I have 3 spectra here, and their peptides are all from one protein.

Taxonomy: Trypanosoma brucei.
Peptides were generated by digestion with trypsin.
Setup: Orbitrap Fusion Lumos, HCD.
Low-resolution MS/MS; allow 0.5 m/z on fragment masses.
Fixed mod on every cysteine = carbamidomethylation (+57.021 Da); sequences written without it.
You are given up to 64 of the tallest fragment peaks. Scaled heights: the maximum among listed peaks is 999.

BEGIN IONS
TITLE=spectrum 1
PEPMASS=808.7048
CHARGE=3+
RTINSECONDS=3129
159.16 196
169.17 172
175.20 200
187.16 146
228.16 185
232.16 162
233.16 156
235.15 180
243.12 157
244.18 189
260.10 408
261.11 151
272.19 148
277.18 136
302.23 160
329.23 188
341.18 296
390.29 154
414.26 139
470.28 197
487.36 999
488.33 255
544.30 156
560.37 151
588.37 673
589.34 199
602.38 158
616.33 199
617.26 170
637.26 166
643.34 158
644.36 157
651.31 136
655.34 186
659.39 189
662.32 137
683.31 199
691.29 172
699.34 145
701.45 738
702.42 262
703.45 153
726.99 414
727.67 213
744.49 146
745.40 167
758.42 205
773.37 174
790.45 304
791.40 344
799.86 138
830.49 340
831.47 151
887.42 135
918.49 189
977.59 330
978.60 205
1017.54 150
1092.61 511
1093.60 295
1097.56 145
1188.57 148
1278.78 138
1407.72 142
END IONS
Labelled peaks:
y5: 487.36
y7: 701.45
y6: 588.37
y10: 1092.61
b2: 260.10
y8: 830.49
y9: 977.59
y10 iso1: 1093.60
y7 iso1: 702.42
y5 iso1: 488.33
y9 iso1: 978.60
y1: 175.20
b7-H2O: 683.31
y6 iso1: 589.34
y5-NH3: 470.28
y2-H2O or y5++: 244.18
b9: 918.49
a3: 329.23
a2: 232.16
y3-NH3: 302.23
y4: 390.29
y8 iso1: 831.47
b10: 1017.54
y13: 1407.72
y12: 1278.78
Proposed peptides:
1) VCPAGDTCGVESVDFELTPAGSR, 0.99

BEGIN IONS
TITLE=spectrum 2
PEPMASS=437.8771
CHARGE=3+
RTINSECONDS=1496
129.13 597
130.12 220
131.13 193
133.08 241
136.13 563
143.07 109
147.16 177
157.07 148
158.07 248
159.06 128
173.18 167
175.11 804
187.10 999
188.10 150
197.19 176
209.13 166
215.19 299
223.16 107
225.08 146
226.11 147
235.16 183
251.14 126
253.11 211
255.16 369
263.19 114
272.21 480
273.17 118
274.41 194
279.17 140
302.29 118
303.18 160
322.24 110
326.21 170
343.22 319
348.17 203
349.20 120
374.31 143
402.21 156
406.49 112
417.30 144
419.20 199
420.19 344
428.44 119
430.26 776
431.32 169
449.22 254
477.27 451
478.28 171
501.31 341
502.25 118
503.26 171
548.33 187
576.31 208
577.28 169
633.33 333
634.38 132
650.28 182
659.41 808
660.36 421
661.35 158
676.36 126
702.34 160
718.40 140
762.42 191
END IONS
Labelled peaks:
y1: 175.11
y4: 430.26
y2: 272.21
b4-H2O: 477.27
y2-NH3: 255.16
y5: 501.31
b6-H2O: 633.33
y3: 343.22
a2: 215.19
y1-NH3: 158.07
b5-H2O: 576.31
b4-H2O iso1: 478.28
b6++ or y3-NH3: 326.21
y4 iso1: 431.32
y1-H2O: 157.07
y7: 718.40
b6-H2O iso1: 634.38
y5 iso1: 502.25
Proposed peptides:
1) ELDHVGCASAPR, 0.99

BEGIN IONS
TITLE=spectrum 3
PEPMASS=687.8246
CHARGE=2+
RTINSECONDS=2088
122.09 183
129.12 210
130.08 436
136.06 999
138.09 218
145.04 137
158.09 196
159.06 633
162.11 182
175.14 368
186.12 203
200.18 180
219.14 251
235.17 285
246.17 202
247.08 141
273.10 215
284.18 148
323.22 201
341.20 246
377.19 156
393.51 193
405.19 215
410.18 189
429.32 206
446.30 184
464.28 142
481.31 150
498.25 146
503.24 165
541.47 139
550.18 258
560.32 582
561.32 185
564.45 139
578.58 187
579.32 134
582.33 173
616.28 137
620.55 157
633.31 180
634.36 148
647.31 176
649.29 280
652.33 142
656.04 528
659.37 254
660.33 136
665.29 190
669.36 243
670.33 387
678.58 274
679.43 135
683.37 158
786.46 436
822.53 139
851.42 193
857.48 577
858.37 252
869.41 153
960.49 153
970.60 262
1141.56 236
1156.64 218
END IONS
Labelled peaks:
imm W: 159.06
y7: 857.48
y6: 786.46
y1: 175.14
y5: 649.29
y8: 970.60
y4: 550.18
y7 iso1: 858.37
b2: 219.14
y9: 1156.64
b3: 405.19
y7++: 429.32
a3: 377.19
y10++: 652.33
Proposed peptides:
1) AM(ox)WLAHVCSQR, 0.99

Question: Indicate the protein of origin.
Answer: Uncharacterized protein (Tb10.70.1620, Q38B62).

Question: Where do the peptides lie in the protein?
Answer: ELDHVGCASAPR (67-78), VCPAGDTCGVESVDFELTPAGSR (289-311), AMWLAHVCSQR (539-549).

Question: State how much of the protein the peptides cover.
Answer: They cover 3% of the protein, 46 of its 1361 residues.